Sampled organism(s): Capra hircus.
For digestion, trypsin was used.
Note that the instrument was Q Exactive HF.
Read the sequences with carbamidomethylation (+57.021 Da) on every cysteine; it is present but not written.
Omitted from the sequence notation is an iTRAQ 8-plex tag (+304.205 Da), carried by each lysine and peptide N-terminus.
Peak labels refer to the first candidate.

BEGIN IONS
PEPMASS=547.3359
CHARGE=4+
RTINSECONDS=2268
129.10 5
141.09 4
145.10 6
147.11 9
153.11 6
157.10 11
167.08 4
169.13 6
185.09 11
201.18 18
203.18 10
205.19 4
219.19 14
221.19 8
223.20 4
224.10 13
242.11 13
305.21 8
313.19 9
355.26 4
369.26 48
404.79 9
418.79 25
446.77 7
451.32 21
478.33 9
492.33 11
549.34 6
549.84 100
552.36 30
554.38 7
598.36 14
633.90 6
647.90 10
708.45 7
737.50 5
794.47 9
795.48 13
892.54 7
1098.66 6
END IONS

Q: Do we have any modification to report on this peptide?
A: No, nothing to report.

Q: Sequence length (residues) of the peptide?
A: 12 residues.

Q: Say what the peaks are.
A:
mz,ion
451.32,y1+ +K
552.36,y2+ +T
708.45,y4+ +GV
795.48,y5+ +S
892.54,y6+ +P
446.77,y6++
737.50,b1+ +K
369.26,b1++
418.79,b2++ +V
492.33,b3++ +F
1098.66,b4+ +D
549.84,b4++
598.36,b5++ +P
647.90,b6++ +V
129.10,internal-GV-CO
157.10,internal-GV
167.08,internal-PS-H2O
185.09,internal-PS
224.10,internal-PSG-H2O
242.11,internal-PSG

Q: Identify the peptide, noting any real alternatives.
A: KVFDPVPSGVTK (prob. 99%)

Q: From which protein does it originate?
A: ATP-dependent RNA helicase A (DHX9, A0A452F5Z4), residues 678 to 689 (not unique: other genes encoding it, 6).